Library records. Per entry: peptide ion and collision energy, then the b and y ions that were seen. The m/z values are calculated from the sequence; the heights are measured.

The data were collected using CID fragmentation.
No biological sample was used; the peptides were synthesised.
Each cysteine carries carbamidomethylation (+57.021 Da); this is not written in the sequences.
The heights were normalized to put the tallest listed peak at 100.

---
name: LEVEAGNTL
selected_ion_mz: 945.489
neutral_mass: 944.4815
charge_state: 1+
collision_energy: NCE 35
moz: [471.245, 475.251, 542.282, 599.304, 604.294, 703.362, 713.346, 814.394, 832.405]
rel: [9, 26, 27, 16, 22, 29, 44, 100, 10]
ion: ["b4", "y5", "b5", "b6", "y6", "y7", "b7", "b8", "y8"]

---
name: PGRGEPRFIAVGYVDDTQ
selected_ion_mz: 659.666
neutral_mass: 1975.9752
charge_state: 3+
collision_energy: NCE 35
moz: [248.124, 449.238, 478.178, 505.780, 541.299, 577.246, 590.833, 619.344, 700.875, 740.310, 750.401, 797.331, 807.923, 865.436, 896.400, 897.469, 915.960, 967.437]
rel: [3, 3, 4, 13, 18, 12, 66, 7, 43, 2, 49, 16, 20, 28, 4, 2, 100, 5]
ion: ["y2", "b8²⁺", "y4", "b9²⁺", "b10²⁺", "y5", "b11²⁺", "b12²⁺", "b13²⁺", "y6", "b7", "y7", "b15²⁺", "b16²⁺", "y8", "b8", "b17²⁺", "y9"]

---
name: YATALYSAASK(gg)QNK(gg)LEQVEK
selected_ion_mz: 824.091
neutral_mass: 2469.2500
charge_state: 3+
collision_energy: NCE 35
moz: [336.155, 375.224, 407.193, 494.277, 503.282, 520.277, 551.299, 615.328, 632.325, 683.340, 736.397, 742.362, 745.409, 770.372, 779.913, 815.431, 841.409, 850.950, 863.431, 894.466, 912.446, 919.973, 975.998, 984.495, 987.547, 1032.540, 1048.524, 1068.058, 1098.058, 1101.590, 1118.582, 1154.101, 1162.579, 1241.616]
rel: [3, 2, 2, 1, 4, 5, 2, 1, 4, 4, 5, 1, 5, 5, 17, 8, 1, 8, 1, 31, 2, 1, 100, 1, 2, 25, 2, 26, 2, 2, 19, 4, 3, 1]
ion: ["b3", "y3", "b4", "y7²⁺", "y4", "b5", "y8²⁺", "y9²⁺", "y5", "b6", "y10²⁺", "b13²⁺", "y6", "b7", "y11²⁺", "y12²⁺", "b8", "y13²⁺", "b14²⁺", "y14²⁺", "b9", "b15²⁺", "y15²⁺", "b16²⁺", "y7", "y16²⁺", "b17²⁺", "y17²⁺", "b18²⁺", "y8", "y18²⁺", "y19²⁺", "b19²⁺", "b11"]

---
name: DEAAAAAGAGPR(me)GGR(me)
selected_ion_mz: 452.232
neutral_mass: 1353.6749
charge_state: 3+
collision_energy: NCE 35
moz: [245.077, 246.156, 285.677, 303.178, 314.188, 316.114, 349.706, 378.217, 387.151, 413.736, 458.188, 484.773, 520.291, 529.225, 555.810, 600.262, 657.284, 728.321]
rel: [24, 1, 3, 1, 12, 22, 6, 37, 25, 36, 2, 75, 63, 9, 100, 10, 1, 4]
ion: ["b2", "y2", "y5²⁺", "y3", "y6²⁺", "b3", "y7²⁺", "y8²⁺", "b4", "y9²⁺", "b5", "y11²⁺", "y12²⁺", "b6", "y13²⁺", "b7", "b8", "b9"]

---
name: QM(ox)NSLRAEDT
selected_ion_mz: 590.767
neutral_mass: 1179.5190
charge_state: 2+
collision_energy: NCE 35
moz: [235.092, 276.101, 296.140, 364.135, 373.684, 390.144, 396.198, 409.203, 435.172, 453.220, 473.724, 477.176, 526.737, 531.238, 704.357, 746.361, 791.389, 817.398, 905.432, 946.441, 1061.468]
rel: [6, 2, 1, 3, 3, 1, 2, 3, 5, 5, 15, 5, 9, 100, 9, 6, 4, 4, 11, 5, 2]
ion: ["y2", "b2", "y5²⁺", "y3", "b6²⁺", "b3", "y7²⁺", "b7²⁺", "y4", "y8²⁺", "b8²⁺", "b4", "y9²⁺", "b9²⁺", "y6", "b6", "y7", "b7", "y8", "b8", "b9"]

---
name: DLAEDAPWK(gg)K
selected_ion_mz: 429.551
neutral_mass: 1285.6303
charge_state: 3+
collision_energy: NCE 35
moz: [147.113, 229.118, 288.169, 300.155, 336.695, 372.214, 389.251, 494.248, 529.767, 544.225, 570.770, 575.330, 586.309, 615.262, 672.383, 712.315, 743.420]
rel: [2, 12, 2, 5, 14, 5, 2, 12, 100, 2, 2, 1, 4, 4, 5, 3, 1]
ion: ["y1", "b2", "y3²⁺", "b3", "y4²⁺", "y5²⁺", "y2", "y7²⁺", "y8²⁺", "b5", "b9²⁺", "y3", "y9²⁺", "b6", "y4", "b7", "y5"]

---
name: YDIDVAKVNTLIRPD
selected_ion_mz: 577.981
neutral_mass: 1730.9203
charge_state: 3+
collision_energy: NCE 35
moz: [231.098, 250.645, 279.098, 307.187, 357.711, 387.199, 392.182, 414.732, 452.742, 464.267, 500.283, 507.209, 509.764, 528.314, 560.288, 563.833, 606.277, 613.367, 616.830, 670.880, 673.372, 677.314, 714.414, 727.422, 751.422, 784.936, 799.949, 805.409, 828.457, 904.477, 927.526, 1119.568]
rel: [2, 6, 19, 1, 1, 4, 6, 2, 2, 2, 25, 9, 6, 11, 20, 25, 8, 30, 6, 42, 4, 7, 6, 100, 9, 9, 1, 2, 3, 2, 1, 1]
ion: ["y2", "y4²⁺", "b2", "y5²⁺", "y6²⁺", "y3", "b3", "y7²⁺", "b8²⁺", "y8²⁺", "y4", "b4", "b9²⁺", "y9²⁺", "b10²⁺", "y10²⁺", "b5", "y5", "b11²⁺", "y12²⁺", "b12²⁺", "b6", "y6", "y13²⁺", "b13²⁺", "y14²⁺", "b14²⁺", "b7", "y7", "b8", "y8", "b10"]

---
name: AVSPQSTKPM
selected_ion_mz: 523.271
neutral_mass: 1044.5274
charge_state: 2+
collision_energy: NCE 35
moz: [171.113, 247.111, 258.145, 346.176, 355.198, 375.206, 394.702, 438.218, 448.745, 476.254, 483.256, 487.752, 563.286, 570.288, 671.336, 788.397, 799.431, 875.429]
rel: [5, 46, 12, 4, 3, 10, 76, 100, 3, 4, 5, 7, 8, 2, 15, 24, 40, 29]
ion: ["b2", "y2", "b3", "y6²⁺", "b4", "y3", "y7²⁺", "y8²⁺", "b9²⁺", "y4", "b5", "y9²⁺", "y5", "b6", "b7", "y7", "b8", "y8"]

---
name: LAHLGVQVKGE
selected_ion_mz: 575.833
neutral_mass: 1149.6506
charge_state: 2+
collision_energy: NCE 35
moz: [185.128, 205.082, 322.187, 330.190, 333.177, 358.701, 360.214, 409.748, 415.243, 432.245, 435.271, 473.795, 483.772, 492.293, 502.306, 519.291, 560.304, 591.361, 659.372, 716.394, 719.420, 818.488, 829.478, 946.583, 966.537, 1003.605]
rel: [1, 3, 37, 1, 20, 2, 2, 9, 2, 11, 28, 10, 100, 10, 19, 15, 18, 16, 9, 76, 23, 69, 34, 7, 4, 1]
ion: ["b2", "y2", "b3", "y6²⁺", "y3", "y7²⁺", "b7²⁺", "b8²⁺", "y8²⁺", "y4", "b4", "b9²⁺", "y9²⁺", "b5", "b10²⁺", "y10²⁺", "y5", "b6", "y6", "y7", "b7", "b8", "y8", "b9", "y9", "b10"]

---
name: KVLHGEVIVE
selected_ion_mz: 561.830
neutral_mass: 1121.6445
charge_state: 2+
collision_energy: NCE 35
moz: [247.129, 341.255, 360.213, 382.227, 438.769, 478.314, 488.303, 645.345, 664.378, 763.446, 782.404, 876.530, 895.488, 975.599]
rel: [13, 2, 2, 1, 20, 7, 100, 3, 3, 8, 4, 34, 1, 11]
ion: ["y2", "b3", "y3", "b7²⁺", "b8²⁺", "b4", "b9²⁺", "y6", "b6", "b7", "y7", "b8", "y8", "b9"]

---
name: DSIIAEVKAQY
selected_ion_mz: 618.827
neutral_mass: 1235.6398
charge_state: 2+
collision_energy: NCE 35
moz: [182.081, 203.066, 310.140, 316.150, 369.195, 381.177, 429.234, 461.256, 464.261, 500.271, 509.272, 517.798, 528.290, 608.340, 629.314, 728.383, 737.383, 808.420, 856.477, 921.504, 927.515, 1034.588, 1055.573]
rel: [10, 1, 6, 35, 4, 8, 47, 4, 5, 24, 50, 9, 75, 32, 12, 40, 56, 100, 12, 41, 18, 1, 59]
ion: ["y1", "b2", "y2", "b3", "y6²⁺", "y3", "b4", "y8²⁺", "b9²⁺", "b5", "y4", "y9²⁺", "b10²⁺", "y5", "b6", "b7", "y6", "y7", "b8", "y8", "b9", "y9", "b10"]

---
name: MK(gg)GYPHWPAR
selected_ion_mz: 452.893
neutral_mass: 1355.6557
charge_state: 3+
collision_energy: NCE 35
moz: [175.119, 246.156, 265.148, 297.639, 333.677, 343.209, 346.165, 374.186, 382.204, 414.695, 431.207, 463.735, 492.246, 507.734, 529.288, 556.261, 591.779, 594.270, 613.315, 666.347, 691.323, 763.400, 828.382]
rel: [13, 3, 3, 7, 7, 100, 14, 33, 48, 95, 7, 3, 96, 39, 76, 85, 16, 15, 33, 6, 10, 5, 17]
ion: ["y1", "y2", "y4²⁺", "b4²⁺", "y5²⁺", "y3", "b5²⁺", "b2", "y6²⁺", "b6²⁺", "b3", "y7²⁺", "y8²⁺", "b7²⁺", "y4", "b8²⁺", "b9²⁺", "b4", "y9²⁺", "y5", "b5", "y6", "b6"]